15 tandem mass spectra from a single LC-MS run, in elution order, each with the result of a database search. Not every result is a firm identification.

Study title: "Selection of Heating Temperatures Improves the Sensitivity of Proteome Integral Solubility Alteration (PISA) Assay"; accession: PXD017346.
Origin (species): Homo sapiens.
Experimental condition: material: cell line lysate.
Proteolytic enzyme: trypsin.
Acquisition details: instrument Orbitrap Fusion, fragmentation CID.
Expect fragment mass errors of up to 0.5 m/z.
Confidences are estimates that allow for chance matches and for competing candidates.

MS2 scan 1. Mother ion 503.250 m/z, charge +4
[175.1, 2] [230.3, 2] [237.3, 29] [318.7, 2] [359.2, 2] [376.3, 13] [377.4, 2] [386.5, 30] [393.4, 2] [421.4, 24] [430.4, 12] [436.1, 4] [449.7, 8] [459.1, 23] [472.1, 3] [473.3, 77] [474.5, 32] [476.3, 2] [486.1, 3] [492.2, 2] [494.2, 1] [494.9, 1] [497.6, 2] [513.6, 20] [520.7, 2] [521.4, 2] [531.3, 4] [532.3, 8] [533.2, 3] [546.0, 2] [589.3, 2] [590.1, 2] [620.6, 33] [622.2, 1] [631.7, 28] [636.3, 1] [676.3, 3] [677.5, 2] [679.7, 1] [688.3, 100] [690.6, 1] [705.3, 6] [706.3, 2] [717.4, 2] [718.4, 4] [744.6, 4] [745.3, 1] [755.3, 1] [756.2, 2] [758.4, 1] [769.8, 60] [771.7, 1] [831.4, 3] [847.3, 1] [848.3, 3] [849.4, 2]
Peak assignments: -
Shortlist: none found

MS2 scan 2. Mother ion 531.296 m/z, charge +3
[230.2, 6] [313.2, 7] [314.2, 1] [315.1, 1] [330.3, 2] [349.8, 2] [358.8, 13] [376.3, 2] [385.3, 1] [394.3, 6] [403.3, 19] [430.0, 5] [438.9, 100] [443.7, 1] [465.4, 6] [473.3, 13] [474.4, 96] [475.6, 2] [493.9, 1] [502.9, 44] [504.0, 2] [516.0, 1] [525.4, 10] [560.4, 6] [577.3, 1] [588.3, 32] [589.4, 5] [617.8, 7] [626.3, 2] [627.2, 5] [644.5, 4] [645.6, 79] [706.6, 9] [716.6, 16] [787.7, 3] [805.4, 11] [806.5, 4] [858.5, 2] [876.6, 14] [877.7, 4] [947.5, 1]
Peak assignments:
| m/z | ion |
|---|---|
| 349.8 | y5-H2O++ |
| 358.8 | y5++ |
| 403.3 | b5++ |
| 430.0 | b6-H2O++ |
| 438.9 | b6++ |
| 465.4 | b7-H2O++ |
| 473.3 | y2 |
| 474.4 | b7++ |
| 502.9 | b8++ |
| 525.4 | precursor-H2O+++ |
| 588.3 | y3 |
| 589.4 | y3 iso1 |
| 645.6 | y4 |
| 706.6 | b4 |
| 716.6 | y5 |
| 805.4 | b5 |
| 806.5 | b5 iso1 |
| 876.6 | b6 |
| 877.7 | b6 iso1 |
| 947.5 | b7 |
Shortlist:
* [TMT6plex]-YLAEVAAGDD[Dehydrated]K[TMT6plex]: 0.90
Theoretical neutral mass: 1590.8659 Da
From protein: 14-3-3 protein zeta/delta (YWHAZ, P63104)

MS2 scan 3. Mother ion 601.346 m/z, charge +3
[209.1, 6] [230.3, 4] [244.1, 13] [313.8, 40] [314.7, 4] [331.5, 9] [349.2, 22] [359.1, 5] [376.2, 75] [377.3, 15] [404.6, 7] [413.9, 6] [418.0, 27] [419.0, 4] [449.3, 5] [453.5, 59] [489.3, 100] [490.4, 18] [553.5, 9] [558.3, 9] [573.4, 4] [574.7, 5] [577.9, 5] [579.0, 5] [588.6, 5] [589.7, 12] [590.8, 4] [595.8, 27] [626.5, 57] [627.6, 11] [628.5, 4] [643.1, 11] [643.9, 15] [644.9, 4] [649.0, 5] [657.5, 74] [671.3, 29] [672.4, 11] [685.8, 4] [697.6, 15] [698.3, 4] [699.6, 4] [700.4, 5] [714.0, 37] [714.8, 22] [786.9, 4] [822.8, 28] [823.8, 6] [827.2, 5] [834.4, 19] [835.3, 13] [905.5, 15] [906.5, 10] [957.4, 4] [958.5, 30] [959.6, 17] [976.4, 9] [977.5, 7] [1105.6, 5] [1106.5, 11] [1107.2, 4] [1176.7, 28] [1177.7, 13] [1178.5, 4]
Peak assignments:
| m/z | ion |
|---|---|
| 313.8 | y3++ |
| 349.2 | y4++ |
| 359.1 | b1 |
| 376.2 | y1 |
| 377.3 | y1 iso1 |
| 413.9 | y5++ |
| 418.0 | b5++ |
| 449.3 | y6++ |
| 453.5 | b6++ |
| 489.3 | y2 |
| 490.4 | y2 iso1 |
| 553.5 | b8++ |
| 558.3 | b3 |
| 626.5 | y3 |
| 627.6 | y3 iso1 |
| 657.5 | b10++ |
| 671.3 | b4 |
| 672.4 | b4 iso1 |
| 697.6 | y4 |
| 714.0 | b11++ |
| 834.4 | b5 |
| 835.3 | b5 iso1 |
| 905.5 | b6 |
| 906.5 | b6 iso1 |
| 958.5 | b7-H2O |
| 959.6 | b7-H2O iso1 |
| 976.4 | b7 |
| 977.5 | b7 iso1 |
| 1105.6 | b8 |
| 1176.7 | b9 |
| 1177.7 | b9 iso1 |
Shortlist:
* [TMT6plex]-EAQLYAAQ[Deamidated]AHLK[TMT6plex]: 0.98
Theoretical neutral mass: 1801.0140 Da
From protein: Nuclear autoantigenic sperm protein (NASP, P49321)

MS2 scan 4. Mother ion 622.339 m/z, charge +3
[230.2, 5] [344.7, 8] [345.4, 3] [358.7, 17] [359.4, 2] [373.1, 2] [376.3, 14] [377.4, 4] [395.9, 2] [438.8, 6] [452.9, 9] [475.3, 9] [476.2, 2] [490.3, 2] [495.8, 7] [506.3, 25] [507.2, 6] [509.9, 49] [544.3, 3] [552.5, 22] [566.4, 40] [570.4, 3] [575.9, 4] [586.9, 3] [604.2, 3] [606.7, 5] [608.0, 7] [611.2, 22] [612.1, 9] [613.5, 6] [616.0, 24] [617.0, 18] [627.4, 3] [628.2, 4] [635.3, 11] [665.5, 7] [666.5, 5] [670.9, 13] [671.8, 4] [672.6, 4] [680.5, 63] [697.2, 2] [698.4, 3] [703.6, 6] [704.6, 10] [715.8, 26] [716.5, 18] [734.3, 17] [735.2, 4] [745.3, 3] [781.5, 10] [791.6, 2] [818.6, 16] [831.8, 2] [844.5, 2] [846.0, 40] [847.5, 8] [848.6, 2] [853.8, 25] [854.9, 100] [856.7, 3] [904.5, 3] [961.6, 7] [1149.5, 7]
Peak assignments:
| m/z | ion |
|---|---|
| 358.7 | b2++ or y6-H2O++ |
| 452.9 | b4++ |
| 506.3 | y4 |
| 507.2 | y4 iso1 |
| 509.9 | b5++ |
| 566.4 | b6++ |
| 616.0 | b7++ |
| 635.3 | y5 |
| 680.5 | b8++ |
| 715.8 | b9++ |
| 716.5 | b2 |
| 734.3 | y6 |
| 735.2 | y6 iso1 |
| 781.5 | b10++ |
| 846.0 | b11++ |
| 847.5 | y7 |
| 848.6 | y7 iso1 |
| 904.5 | b4 |
| 961.6 | y8 |
| 1149.5 | y10 |
Shortlist:
* [TMT6plex]-K[TMT6plex]EGMNIVEAMER: 0.99
Theoretical neutral mass: 1863.9952 Da
From protein: Peptidyl-prolyl cis-trans isomerase A (PPIA, P62937)

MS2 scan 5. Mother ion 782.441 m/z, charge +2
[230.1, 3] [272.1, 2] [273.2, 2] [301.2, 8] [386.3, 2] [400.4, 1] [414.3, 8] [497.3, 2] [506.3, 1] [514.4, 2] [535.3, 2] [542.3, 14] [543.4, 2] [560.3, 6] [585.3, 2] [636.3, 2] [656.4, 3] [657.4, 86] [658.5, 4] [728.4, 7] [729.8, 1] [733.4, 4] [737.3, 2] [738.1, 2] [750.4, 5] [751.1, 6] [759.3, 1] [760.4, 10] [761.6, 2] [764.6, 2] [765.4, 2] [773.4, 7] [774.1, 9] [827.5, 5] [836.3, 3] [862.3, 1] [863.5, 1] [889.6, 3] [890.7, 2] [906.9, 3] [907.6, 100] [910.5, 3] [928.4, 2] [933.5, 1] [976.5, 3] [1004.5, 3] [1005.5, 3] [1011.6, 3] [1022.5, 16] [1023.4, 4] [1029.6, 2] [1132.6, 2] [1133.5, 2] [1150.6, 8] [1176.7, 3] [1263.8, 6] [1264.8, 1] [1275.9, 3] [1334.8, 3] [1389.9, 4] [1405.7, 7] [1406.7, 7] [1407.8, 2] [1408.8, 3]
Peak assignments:
| m/z | ion |
|---|---|
| 301.2 | b1 |
| 386.3 | a2 |
| 414.3 | b2 |
| 514.4 | a3 |
| 535.3 | y4 |
| 542.3 | b3 |
| 543.4 | b3 iso1 |
| 636.3 | y5 |
| 657.4 | b4 |
| 658.5 | b4 iso1 |
| 728.4 | b5 |
| 773.4 | precursor-H2O++ |
| 827.5 | b6 |
| 889.6 | y8-H2O |
| 890.7 | y8-H2O iso1 |
| 907.6 | y8 |
| 910.5 | b7-H2O |
| 928.4 | b7 |
| 1004.5 | y9-H2O |
| 1011.6 | b8-H2O |
| 1022.5 | y9 |
| 1023.4 | y9 iso1 |
| 1029.6 | b8 |
| 1132.6 | y10-H2O |
| 1133.5 | y10-NH3 |
| 1150.6 | y10 |
| 1176.7 | b9 |
| 1263.8 | y11 |
| 1264.8 | y11 iso1 |
| 1275.9 | b10 |
| 1389.9 | b11 |
Shortlist:
* [TMT6plex]-ALQN[Deamidated]AVTTFVNR: 0.99
Theoretical neutral mass: 1562.8619 Da
From protein: Hepatocyte growth factor-regulated tyrosine kinase substrate (HGS, O14964)

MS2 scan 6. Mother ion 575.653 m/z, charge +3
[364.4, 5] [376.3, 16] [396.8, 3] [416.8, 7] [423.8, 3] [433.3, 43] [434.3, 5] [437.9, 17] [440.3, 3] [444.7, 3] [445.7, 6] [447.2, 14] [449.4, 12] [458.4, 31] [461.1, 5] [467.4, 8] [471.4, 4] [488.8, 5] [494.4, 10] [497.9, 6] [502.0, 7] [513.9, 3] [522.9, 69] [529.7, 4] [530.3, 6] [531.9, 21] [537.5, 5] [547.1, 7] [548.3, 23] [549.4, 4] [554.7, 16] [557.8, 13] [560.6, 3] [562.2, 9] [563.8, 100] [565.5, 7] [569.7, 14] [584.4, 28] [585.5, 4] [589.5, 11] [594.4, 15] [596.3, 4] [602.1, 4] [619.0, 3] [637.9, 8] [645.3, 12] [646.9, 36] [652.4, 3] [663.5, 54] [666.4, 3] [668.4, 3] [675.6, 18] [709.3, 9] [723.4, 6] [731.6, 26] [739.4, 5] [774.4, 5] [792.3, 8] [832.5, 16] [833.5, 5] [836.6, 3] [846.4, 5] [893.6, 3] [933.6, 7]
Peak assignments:
| m/z | ion |
|---|---|
| 376.3 | y1 |
| 396.8 | y5++ |
| 433.3 | y2 |
| 434.3 | y2 iso1 |
| 447.2 | y6++ |
| 458.4 | b6-H2O++ |
| 471.4 | b2 |
| 497.9 | y7++ |
| 522.9 | b7-H2O++ |
| 530.3 | y3-H2O |
| 531.9 | b7++ |
| 548.3 | y3 |
| 549.4 | y3 iso1 |
| 569.7 | precursor-H2O+++ |
| 584.4 | b3 |
| 585.5 | b3 iso1 |
| 589.5 | b8++ |
| 637.9 | b9-H2O++ |
| 645.3 | y4-H2O |
| 646.9 | b9++ |
| 675.6 | b10++ or y10-H2O++ |
| 792.3 | y5 |
| 832.5 | b5 |
| 833.5 | b5 iso1 |
| 933.6 | b6 |
Shortlist:
* [TMT6plex]-QLIFTTEDN[Deamidated]GK[TMT6plex]: 0.99
Theoretical neutral mass: 1723.9398 Da
From protein: Translin-associated protein X (TSNAX, Q99598)

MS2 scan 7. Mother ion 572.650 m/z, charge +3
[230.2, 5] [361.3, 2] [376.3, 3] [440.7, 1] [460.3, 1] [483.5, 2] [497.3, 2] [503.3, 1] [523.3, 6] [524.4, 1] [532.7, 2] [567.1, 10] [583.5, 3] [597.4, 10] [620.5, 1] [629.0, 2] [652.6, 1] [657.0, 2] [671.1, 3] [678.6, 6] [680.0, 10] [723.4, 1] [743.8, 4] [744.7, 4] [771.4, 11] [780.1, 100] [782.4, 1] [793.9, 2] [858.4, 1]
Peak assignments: -
Shortlist: no peptide assigned

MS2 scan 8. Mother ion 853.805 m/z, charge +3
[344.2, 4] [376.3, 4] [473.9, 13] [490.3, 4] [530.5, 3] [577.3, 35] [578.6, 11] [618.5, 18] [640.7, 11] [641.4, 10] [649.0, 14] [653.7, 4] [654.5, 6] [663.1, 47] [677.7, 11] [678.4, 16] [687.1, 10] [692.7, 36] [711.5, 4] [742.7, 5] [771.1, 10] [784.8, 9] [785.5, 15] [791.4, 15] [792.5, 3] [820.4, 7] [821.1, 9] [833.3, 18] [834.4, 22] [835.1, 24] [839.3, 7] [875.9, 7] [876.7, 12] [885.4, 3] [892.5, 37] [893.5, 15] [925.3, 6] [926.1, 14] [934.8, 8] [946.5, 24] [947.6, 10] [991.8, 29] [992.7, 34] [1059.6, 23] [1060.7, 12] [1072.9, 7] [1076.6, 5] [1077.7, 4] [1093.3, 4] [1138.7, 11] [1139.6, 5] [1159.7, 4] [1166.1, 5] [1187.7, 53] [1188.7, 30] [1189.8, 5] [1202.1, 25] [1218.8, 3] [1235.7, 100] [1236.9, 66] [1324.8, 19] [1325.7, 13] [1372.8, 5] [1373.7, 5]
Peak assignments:
| m/z | ion |
|---|---|
| 376.3 | y1 |
| 473.9 | b6++ |
| 490.3 | y2 |
| 577.3 | y3 |
| 618.5 | y9++ or b3 |
| 663.1 | b9++ |
| 687.1 | y10++ |
| 692.7 | y4 |
| 711.5 | b10++ |
| 784.8 | b11++ |
| 791.4 | y5 |
| 792.5 | y5 iso1 |
| 833.3 | b5 |
| 834.4 | b12++ |
| 875.9 | b13-H2O++ |
| 892.5 | y6 |
| 893.5 | y6 iso1 |
| 934.8 | b14++ |
| 946.5 | b6 |
| 947.6 | b6 iso1 |
| 991.8 | y7 |
| 1059.6 | b7 |
| 1060.7 | b7 iso1 |
| 1072.9 | y17++ |
| 1138.7 | y8 |
| 1139.6 | y8 iso1 |
| 1159.7 | a8 |
| 1187.7 | b8 |
| 1188.7 | b8 iso1 |
| 1235.7 | y9 |
| 1236.9 | y9 iso1 |
| 1324.8 | b9 |
| 1325.7 | b9 iso1 |
| 1372.8 | y10 |
| 1373.7 | y10 iso1 |
Shortlist:
* [TMT6plex]-WTTSQLLQHPFVTVDSNK[TMT6plex]: 0.99
Theoretical neutral mass: 2558.3899 Da
From protein: STE20-like serine/threonine-protein kinase (SLK, Q9H2G2)

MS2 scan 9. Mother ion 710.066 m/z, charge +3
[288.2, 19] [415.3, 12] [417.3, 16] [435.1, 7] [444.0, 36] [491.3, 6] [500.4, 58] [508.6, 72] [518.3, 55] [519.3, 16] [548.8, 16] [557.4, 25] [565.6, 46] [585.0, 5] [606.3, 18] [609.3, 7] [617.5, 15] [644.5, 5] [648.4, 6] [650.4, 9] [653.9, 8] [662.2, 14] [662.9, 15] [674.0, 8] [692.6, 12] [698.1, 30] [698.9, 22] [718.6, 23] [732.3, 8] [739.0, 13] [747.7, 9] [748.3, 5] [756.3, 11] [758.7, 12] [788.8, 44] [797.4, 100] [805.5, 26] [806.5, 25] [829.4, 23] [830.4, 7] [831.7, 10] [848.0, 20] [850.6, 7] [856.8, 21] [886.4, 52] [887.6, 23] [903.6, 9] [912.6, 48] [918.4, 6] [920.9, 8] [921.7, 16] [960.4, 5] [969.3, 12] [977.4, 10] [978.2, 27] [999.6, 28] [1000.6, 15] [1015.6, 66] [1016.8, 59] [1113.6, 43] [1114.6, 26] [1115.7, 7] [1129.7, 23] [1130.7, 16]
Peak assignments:
| m/z | ion |
|---|---|
| 288.2 | y2 |
| 417.3 | y3 |
| 444.0 | b7++ |
| 500.4 | b8++ |
| 508.6 | y9++ |
| 518.3 | y4 |
| 519.3 | y4 iso1 |
| 557.4 | b9++ |
| 565.6 | y10++ |
| 617.5 | y5 |
| 644.5 | b4 |
| 650.4 | y12++ |
| 747.7 | b13-H2O++ |
| 756.3 | b13++ |
| 805.5 | y7 |
| 829.4 | b6 |
| 830.4 | b6 iso1 |
| 886.4 | b7 |
| 918.4 | y8 |
| 920.9 | b16++ |
| 977.4 | b17++ |
| 999.6 | b8 |
| 1000.6 | b8 iso1 |
| 1015.6 | y9 |
| 1113.6 | b9 |
| 1114.6 | b9 iso1 |
| 1129.7 | y10 |
| 1130.7 | y10 iso1 |
Shortlist:
* [TMT6plex]-TLAENAGLNPISTVTELR: 0.99
Theoretical neutral mass: 2127.1738 Da
From protein: T-complex protein 1 subunit delta (CCT4, P50991)

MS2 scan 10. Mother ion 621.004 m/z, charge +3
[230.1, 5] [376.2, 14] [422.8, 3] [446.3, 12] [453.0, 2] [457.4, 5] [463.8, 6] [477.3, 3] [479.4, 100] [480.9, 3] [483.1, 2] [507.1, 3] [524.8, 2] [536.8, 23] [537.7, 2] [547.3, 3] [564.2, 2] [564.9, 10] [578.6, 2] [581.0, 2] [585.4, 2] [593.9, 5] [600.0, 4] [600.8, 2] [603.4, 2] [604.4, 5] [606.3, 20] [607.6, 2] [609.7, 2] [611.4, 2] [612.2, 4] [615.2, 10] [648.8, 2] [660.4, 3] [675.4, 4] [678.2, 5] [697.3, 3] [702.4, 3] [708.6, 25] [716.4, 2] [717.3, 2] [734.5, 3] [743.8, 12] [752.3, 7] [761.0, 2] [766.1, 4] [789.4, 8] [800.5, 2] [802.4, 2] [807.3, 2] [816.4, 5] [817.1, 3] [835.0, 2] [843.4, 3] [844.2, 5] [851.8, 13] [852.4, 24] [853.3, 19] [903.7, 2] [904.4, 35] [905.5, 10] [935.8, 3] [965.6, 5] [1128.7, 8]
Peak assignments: -
Shortlist: none found

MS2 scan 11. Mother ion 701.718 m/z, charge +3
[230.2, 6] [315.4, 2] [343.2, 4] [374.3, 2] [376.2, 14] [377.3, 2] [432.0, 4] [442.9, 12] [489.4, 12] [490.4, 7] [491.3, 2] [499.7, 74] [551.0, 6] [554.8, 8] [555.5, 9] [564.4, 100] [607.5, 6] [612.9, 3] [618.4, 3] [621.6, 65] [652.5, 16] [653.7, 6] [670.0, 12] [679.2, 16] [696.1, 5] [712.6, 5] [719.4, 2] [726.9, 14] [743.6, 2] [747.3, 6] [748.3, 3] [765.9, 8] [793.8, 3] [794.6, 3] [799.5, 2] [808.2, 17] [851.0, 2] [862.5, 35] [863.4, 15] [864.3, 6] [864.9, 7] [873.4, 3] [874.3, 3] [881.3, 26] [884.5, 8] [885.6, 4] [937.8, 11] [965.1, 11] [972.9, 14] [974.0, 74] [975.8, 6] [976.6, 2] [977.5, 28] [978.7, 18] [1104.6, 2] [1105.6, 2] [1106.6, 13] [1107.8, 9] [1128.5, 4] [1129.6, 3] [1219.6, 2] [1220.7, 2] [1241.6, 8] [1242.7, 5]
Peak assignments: -
Shortlist: no reliable match

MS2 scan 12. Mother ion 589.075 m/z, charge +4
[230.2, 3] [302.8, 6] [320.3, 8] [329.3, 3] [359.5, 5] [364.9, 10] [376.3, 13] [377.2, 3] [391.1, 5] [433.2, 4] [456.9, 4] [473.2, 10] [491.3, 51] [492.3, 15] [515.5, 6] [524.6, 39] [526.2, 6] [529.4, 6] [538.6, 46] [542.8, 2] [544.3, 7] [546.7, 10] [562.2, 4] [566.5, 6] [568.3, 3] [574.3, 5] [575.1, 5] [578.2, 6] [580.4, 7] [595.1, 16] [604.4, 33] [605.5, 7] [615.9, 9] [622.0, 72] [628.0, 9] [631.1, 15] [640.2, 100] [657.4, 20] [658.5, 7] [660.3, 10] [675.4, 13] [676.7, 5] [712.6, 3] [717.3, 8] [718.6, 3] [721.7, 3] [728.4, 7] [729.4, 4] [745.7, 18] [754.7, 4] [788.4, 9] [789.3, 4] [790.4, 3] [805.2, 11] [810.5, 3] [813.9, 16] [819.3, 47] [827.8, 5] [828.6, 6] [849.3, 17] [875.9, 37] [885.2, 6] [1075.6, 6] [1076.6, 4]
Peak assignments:
| m/z | ion |
|---|---|
| 364.9 | b6++ |
| 376.3 | y1 |
| 377.2 | y1 iso1 |
| 473.2 | y2-H2O |
| 491.3 | y2 |
| 492.3 | y2 iso1 |
| 538.6 | b9++ |
| 544.3 | b4 |
| 595.1 | b10++ |
| 604.4 | y3 |
| 605.5 | y3 iso1 |
| 631.1 | y9-H2O++ |
| 640.2 | y9++ |
| 657.4 | b5 |
| 658.5 | b5 iso1 |
| 717.3 | y4 or b12++ |
| 728.4 | b6 |
| 729.4 | b6 iso1 |
| 745.7 | b13++ |
| 813.9 | y12++ |
| 819.3 | b14++ |
| 849.3 | y13++ |
| 875.9 | b15++ |
| 1075.6 | b9 |
| 1076.6 | b9 iso1 |
Shortlist:
* [TMT6plex]-LGGSLADS[Dehydrated]YLDEGFLLDK[TMT6plex]: 0.30
* [TMT6plex]-LGGSLAD[Dehydrated]SYLDEGFLLDK[TMT6plex]: 0.25
* [TMT6plex]-LGGSLADSYLDE[Dehydrated]GFLLDK[TMT6plex]: 0.15
* [TMT6plex]-LGGSLADSYLD[Dehydrated]EGFLLDK[TMT6plex]: 0.15
From protein: T-complex protein 1 subunit beta (CCT2, P78371)

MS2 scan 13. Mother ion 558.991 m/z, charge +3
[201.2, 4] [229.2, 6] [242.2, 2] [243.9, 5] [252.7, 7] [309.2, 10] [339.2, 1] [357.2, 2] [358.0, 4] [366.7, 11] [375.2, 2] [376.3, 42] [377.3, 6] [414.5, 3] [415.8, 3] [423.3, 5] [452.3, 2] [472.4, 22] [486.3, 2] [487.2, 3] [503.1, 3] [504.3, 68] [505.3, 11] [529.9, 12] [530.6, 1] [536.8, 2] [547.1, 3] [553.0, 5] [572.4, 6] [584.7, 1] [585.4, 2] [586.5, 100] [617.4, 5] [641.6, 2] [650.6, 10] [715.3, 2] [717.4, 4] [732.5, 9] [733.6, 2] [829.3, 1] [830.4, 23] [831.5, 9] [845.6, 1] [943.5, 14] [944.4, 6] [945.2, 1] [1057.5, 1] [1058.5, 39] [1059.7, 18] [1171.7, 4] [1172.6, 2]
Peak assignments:
| m/z | ion |
|---|---|
| 252.7 | y2++ |
| 309.2 | y3++ |
| 366.7 | y4++ |
| 376.3 | y1 |
| 377.3 | y1 iso1 |
| 415.8 | b4++ |
| 423.3 | y5++ |
| 472.4 | b5++ |
| 486.3 | y2-H2O |
| 487.2 | y2-NH3 |
| 504.3 | y2 |
| 505.3 | y2 iso1 |
| 529.9 | b6++ |
| 553.0 | precursor-H2O+++ |
| 586.5 | b7++ |
| 617.4 | y3 |
| 650.6 | b8++ |
| 717.4 | b3 |
| 732.5 | y4 |
| 733.6 | y4 iso1 |
| 830.4 | b4 |
| 831.5 | b4 iso1 |
| 845.6 | y5 |
| 943.5 | b5 |
| 944.4 | b5 iso1 |
| 1058.5 | b6 |
| 1059.7 | b6 iso1 |
| 1171.7 | b7 |
| 1172.6 | b7 iso1 |
Shortlist:
* [TMT6plex]-WWDIIDIQK[TMT6plex]: 0.99
Theoretical neutral mass: 1673.9547 Da
From protein: Alpha-mannosidase 2 (MAN2A1, Q16706)

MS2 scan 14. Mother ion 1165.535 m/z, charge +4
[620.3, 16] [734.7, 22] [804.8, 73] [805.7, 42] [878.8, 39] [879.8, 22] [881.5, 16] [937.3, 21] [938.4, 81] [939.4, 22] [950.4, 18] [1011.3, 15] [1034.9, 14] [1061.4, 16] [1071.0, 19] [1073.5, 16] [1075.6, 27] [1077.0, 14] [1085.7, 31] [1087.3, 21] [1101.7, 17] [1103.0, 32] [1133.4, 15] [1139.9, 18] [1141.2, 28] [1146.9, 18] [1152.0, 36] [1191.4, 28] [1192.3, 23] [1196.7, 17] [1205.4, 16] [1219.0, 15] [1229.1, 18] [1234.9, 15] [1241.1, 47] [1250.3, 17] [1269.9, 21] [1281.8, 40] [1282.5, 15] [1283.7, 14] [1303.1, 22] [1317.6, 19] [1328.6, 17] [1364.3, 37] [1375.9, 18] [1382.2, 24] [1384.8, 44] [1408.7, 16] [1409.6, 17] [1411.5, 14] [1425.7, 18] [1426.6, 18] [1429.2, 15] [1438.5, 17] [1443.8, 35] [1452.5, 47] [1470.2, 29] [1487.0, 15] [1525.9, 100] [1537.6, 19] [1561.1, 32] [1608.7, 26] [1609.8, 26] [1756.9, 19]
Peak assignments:
| m/z | ion |
|---|---|
| 620.3 | y3 |
| 734.7 | y4 |
| 881.5 | y5 |
| 938.4 | y6 |
| 939.4 | y6 iso1 |
| 1075.6 | y16++ |
| 1085.7 | y7 |
| 1139.9 | y17++ |
| 1205.4 | y18++ |
| 1281.8 | b10 |
| 1328.6 | y9 |
| 1425.7 | b23-H2O++ |
| 1561.1 | y24++ |
| 1608.7 | b26++ or b13 |
Shortlist:
* [TMT6plex]-ETGFSQDSSLQQAFSDYQMQQMTSNFIDQFGFNDEK[TMT6plex] at M+2: 0.55
* [TMT6plex]-ETGFSQDSSLQQAFSDYQMQQMTSN[Deamidated]FIDQFGFNDEK[TMT6plex] at M+1: 0.10
* [TMT6plex]-ETGFSQDSSLQQAFSDYQMQ[Deamidated]QMTSNFIDQFGFNDEK[TMT6plex] at M+1: 0.05
* something unlisted: 0.30

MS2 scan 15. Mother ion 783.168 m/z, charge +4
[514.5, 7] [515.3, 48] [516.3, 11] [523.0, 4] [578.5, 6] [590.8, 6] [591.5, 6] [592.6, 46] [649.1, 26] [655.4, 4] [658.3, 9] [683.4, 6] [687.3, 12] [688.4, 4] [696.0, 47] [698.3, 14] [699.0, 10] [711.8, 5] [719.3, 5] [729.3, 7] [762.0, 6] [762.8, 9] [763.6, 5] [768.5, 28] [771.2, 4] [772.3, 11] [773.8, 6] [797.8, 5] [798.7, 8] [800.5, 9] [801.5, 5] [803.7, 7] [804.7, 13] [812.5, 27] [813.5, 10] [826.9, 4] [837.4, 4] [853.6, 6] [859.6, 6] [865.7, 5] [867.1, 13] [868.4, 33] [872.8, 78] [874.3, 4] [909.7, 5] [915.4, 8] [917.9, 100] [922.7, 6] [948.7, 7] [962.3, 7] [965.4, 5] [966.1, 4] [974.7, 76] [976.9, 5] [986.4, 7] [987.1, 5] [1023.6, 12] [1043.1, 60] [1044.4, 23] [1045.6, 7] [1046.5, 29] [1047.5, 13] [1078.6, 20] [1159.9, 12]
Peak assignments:
| m/z | ion |
|---|---|
| 515.3 | b3 |
| 516.3 | y4 |
| 592.6 | b9++ |
| 649.1 | b10++ |
| 683.4 | b5 |
| 687.3 | y6 |
| 688.4 | y6 iso1 |
| 698.3 | b11++ |
| 711.8 | y12++ |
| 762.8 | b12++ |
| 768.5 | y13++ |
| 800.5 | y7 |
| 801.5 | y7 iso1 |
| 812.5 | b6 |
| 813.5 | b6 iso1 |
| 868.4 | y15++ |
| 872.8 | y23+++ |
| 917.9 | y16++ |
| 1044.4 | y9 |
| 1045.6 | y9 iso1 |
| 1046.5 | b8 |
| 1047.5 | b8 iso1 |
| 1159.9 | y20++ |
Shortlist:
* [TMT6plex]-LGDPAEYAHLVQAIIENPFLNGEVIR and a sodium ion in place of a proton (+21.982 Da), position not fixed by the fragments: 0.90
From protein: 3-hydroxyacyl-CoA dehydrogenase type-2 (HSD17B10, Q99714)